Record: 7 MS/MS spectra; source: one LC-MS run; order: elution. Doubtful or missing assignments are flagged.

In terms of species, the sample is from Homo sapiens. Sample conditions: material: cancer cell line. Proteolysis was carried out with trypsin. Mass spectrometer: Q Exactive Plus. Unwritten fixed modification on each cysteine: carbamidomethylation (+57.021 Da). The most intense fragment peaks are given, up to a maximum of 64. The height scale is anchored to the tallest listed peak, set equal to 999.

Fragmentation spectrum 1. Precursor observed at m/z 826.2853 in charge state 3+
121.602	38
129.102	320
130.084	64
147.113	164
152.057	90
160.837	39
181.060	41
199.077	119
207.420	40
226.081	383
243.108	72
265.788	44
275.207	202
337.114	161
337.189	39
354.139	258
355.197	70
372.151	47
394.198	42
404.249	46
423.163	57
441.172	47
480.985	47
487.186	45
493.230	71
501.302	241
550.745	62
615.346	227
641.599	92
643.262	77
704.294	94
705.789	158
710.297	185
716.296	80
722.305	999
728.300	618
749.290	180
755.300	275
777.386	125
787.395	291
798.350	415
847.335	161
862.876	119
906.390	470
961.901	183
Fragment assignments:
- y1-H2O+, 129.102
- y1-NH3+, 130.084
- y1+, 147.113
- b2-H2O+, 226.081
- y2+, 275.207
- internal PEK-H2O, 337.189
- b3-H2O+, 354.139
- internal PEK, 355.197
- b3+, 372.151
- y7++, 394.198
- y3+, 404.249
- b4-H2O+, 441.172
- y9-H3PO4++, 493.230
- y4+, 501.302
- y10-H3PO4++, 550.745
- y5+, 615.346
- y7+, 787.395
Suggested sequence: ENQSEGKGS[Phospho]DS[Phospho]DS[Phospho]EGDNPEKK 30%; alternatively ENQS[Phospho]EGKGS[Phospho]DSDS[Phospho]EGDNPEKK 30%; alternatively ENQS[Phospho]EGKGSDS[Phospho]DS[Phospho]EGDNPEKK 25%
The peaks do not settle the modification site.
Source protein: Vacuolar protein sorting-associated protein 4A (VPS4A, Q9UN37)

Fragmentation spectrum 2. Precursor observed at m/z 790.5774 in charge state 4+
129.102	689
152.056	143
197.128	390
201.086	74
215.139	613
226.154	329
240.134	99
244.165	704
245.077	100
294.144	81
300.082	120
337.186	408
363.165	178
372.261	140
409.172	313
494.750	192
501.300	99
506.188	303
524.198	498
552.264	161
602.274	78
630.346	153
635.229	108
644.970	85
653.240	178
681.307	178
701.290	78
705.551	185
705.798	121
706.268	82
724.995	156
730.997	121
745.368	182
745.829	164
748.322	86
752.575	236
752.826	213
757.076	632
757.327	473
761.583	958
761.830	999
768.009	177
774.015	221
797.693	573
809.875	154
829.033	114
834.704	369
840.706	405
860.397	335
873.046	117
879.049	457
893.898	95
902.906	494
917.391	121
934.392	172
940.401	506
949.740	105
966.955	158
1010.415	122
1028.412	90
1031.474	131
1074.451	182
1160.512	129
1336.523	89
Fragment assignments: none
Suggested sequence: unidentified

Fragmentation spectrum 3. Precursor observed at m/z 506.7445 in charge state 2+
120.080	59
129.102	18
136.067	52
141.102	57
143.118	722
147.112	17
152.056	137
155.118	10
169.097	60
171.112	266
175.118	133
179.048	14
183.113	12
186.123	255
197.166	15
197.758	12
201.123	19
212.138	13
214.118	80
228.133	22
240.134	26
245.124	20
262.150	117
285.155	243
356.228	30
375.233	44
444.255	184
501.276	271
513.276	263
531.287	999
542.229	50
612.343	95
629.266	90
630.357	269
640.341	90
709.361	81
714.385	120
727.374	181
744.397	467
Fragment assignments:
- a2+, 143.118
- b2+, 171.112
- y1+, 175.118
- internal IS-H2O, 183.113
- internal NV-CO, 186.123
- internal IS, 201.123
- internal NV, 214.118
- internal LN, 228.133
- y2-NH3+, 245.124
- y2+, 262.150
- b3+, 285.155
- y3+, 375.233
- y4-H3PO4+, 444.255
- y5-H3PO4+, 531.287
- y4+, 542.229
- y5+, 629.266
- y6-H3PO4+, 630.357
- y7-H3PO4+, 744.397
Suggested sequence: GLNVSS[Phospho]ISR 98%
Modifications: phosphorylation on S6
Source protein: SAP domain-containing ribonucleoprotein (SARNP, P82979)

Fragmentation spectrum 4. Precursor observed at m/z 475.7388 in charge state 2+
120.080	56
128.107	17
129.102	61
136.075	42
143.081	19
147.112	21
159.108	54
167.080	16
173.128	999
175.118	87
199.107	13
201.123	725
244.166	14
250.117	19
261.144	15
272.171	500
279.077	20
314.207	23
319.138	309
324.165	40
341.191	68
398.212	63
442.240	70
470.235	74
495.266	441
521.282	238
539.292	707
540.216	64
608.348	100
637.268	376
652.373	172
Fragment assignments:
- a2+, 173.128
- y1+, 175.118
- internal PT, 199.107
- b2+, 201.123
- y2+, 272.171
- b3+, 314.207
- y5++, 319.138
- y3-H3PO4+, 341.191
- y4-H3PO4+, 442.240
- y5-H3PO4+, 539.292
- y4+, 540.216
- y5+, 637.268
- y6-H3PO4+, 652.373
Suggested sequence: SLLPTS[Phospho]PR 98%
Modifications: phosphorylation on S6

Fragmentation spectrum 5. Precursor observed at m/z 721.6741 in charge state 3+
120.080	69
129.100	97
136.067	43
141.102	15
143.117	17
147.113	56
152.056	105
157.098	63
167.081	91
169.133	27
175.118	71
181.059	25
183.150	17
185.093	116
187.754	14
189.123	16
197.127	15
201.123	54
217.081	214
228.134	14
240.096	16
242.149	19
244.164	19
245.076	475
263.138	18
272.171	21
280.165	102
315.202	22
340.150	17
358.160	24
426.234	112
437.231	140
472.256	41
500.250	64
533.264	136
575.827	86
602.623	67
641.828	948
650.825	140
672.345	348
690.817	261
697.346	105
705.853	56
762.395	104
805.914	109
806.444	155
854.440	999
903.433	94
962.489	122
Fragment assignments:
- internal VG, 157.098
- internal PS-H2O, 167.081
- y1+, 175.118
- internal PS, 185.093
- internal SL, 201.123
- a2+, 217.081
- internal LQ, 242.149
- b2+, 245.076
- b3-H2O+, 340.150
- b3+, 358.160
- internal PSLQ, 426.234
- y8++, 437.231
- y10-H3PO4++, 500.250
- y5+, 533.264
- y17+++, 602.623
- y13-H3PO4++, 641.828
- y6-NH3+, 672.345
- y13++, 690.817
- y14-H3PO4++, 705.853
- y15-H3PO4++, 762.395
- y16-H3PO4++, 805.914
- y17-H3PO4++, 854.440
- y17++, 903.433
Suggested sequence: DELPSLQPSVGS[Phospho]PSRPSSSR 95%
Modifications: phosphorylation on S12
Source protein: Striatin (STRN, O43815)

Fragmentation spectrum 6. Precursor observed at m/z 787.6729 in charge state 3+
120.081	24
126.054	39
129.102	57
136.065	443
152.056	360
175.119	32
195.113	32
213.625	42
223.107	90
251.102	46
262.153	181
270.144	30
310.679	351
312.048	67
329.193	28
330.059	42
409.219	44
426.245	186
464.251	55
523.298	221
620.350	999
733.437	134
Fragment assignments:
- y1+, 175.119
- internal PP, 195.113
- y4++, 213.625
- a2+, 223.107
- b2+, 251.102
- y5++, 262.153
- y6++, 310.679
- y3+, 329.193
- y4-NH3+, 409.219
- y4+, 426.245
- y5+, 523.298
- y6+, 620.350
- y7+, 733.437
Suggested sequence: SYSSDSENQGSYS[Phospho]GVIPPPPGR 40%; alternatively SYSSDSENQGS[Phospho]YSGVIPPPPGR 15%; alternatively SYSSDSENQGSY[Phospho]SGVIPPPPGR 10%; alternatively SYS[Phospho]SDSENQGSYSGVIPPPPGR 5%
The peaks do not settle the modification site.

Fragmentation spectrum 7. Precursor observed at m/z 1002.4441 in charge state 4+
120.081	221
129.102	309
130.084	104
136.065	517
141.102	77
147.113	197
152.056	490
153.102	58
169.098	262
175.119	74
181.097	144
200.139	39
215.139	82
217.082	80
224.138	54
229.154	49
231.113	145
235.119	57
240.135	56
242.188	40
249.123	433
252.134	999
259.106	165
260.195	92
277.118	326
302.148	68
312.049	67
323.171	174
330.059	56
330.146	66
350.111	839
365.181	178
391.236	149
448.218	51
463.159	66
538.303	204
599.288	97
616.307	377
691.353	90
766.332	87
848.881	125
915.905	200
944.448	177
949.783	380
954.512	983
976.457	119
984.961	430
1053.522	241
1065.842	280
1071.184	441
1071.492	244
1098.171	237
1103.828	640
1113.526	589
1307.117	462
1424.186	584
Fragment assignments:
- imm F, 120.081
- y1-H2O+, 129.102
- y1-NH3+, 130.084
- internal AP-CO, 141.102
- y1+, 147.113
- internal AP, 169.098
- internal TI, 215.139
- internal SE, 217.082
- internal PH, 235.119
- internal APA, 240.135
- a2+, 249.123
- b2-H2O+, 259.106
- y2+, 260.195
- b2+, 277.118
- b3-H2O+, 330.146
- internal PAT[Phospho], 350.111
- y3+, 391.236
- internal T[Phospho]PPS, 463.159
- y4+, 538.303
- b6-H3PO4+, 599.288
- y11++, 691.353
- y25+++, 949.783
- y16-NH3++, 976.457
- y16++, 984.961
- y8+, 1053.522
- y28+++, 1071.492
- y29+++, 1103.828
- y19++, 1113.526
- y23++, 1307.117
- y25++, 1424.186
Suggested sequence: EFAPAT[Phospho]PPST[Phospho]PHNSSVGSLSENEQNTIEKEEFMLK selected as M+1 35%; alternatively EFAPAT[Phospho]PPS[Phospho]TPHNSSVGSLSENEQNTIEKEEFMLK selected as M+1 20%; alternatively EFAPATPPS[Phospho]T[Phospho]PHNSSVGSLSENEQNTIEKEEFMLK selected as M+1 15%
The peaks do not settle the modification site.